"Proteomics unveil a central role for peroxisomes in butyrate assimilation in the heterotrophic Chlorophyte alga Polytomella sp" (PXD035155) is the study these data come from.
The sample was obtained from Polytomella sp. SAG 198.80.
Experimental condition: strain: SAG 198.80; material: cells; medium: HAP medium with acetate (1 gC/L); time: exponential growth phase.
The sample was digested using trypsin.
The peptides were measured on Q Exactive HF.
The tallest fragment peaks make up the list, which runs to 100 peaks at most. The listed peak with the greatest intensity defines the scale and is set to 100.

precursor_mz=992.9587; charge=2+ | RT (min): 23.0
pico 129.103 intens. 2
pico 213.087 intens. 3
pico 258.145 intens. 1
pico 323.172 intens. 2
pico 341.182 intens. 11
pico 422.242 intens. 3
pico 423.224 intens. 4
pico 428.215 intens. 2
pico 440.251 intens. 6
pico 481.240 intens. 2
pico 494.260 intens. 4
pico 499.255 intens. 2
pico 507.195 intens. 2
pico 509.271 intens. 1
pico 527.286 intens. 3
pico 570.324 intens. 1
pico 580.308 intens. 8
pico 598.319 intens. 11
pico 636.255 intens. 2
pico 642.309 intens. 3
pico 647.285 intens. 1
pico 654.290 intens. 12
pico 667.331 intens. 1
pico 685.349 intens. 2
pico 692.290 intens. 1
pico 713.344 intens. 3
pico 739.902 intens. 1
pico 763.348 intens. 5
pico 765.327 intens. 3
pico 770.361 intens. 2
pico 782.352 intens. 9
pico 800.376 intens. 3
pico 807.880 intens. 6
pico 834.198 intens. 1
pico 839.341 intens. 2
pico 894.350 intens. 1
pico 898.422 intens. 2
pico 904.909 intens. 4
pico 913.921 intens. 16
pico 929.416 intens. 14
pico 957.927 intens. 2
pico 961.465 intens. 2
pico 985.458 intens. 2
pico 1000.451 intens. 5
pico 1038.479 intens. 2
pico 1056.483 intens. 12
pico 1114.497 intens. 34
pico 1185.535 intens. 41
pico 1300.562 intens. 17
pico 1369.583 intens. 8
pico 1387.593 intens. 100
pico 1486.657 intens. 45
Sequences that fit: {"ASPDKVSDAGGAFQC[+57.0215]AFEK": "99%"}
Calculated mass: 1983.8996 Da
Precursor error: +1.6 ppm
Matched intensity: 89%
Cleavages seen: 13 of 18
Source protein: Alpha-glucan water dikinase-like N-terminal Ig-like domain-containing protein (PPAR00522_LOCUS14156, A0A7S0V7M8)
Peak annotations:
* 423.224 = y3
* 494.260 = y4
* 654.290 = y5
* 782.352 = y6
* 929.416 = y7
* 1000.451 = y8
* 1114.497 = y10
* 1185.535 = y11
* 1300.562 = y12
* 1387.593 = y13
* 1486.657 = y14
* 807.880 = y15++
* 913.921 = y17++
* 499.255 = b5
* 598.319 = b6
* 685.349 = b7
* 800.376 = b8
* 985.458 = b11
* 129.103 = y1-H2O
* 258.145 = y2-H2O
* 765.327 = y6-NH3
* 1369.583 = y13-H2O
* 904.909 = y17-H2O++
* 481.240 = b5-H2O
* 580.308 = b6-H2O
* 1038.479 = b12-H2O
* 570.324 = a6
* 213.087 = PD internal
* 341.182 = PDK internal
* 428.215 = SPDK internal
* 440.251 = PDKV internal
* 642.309 = PDKVSD internal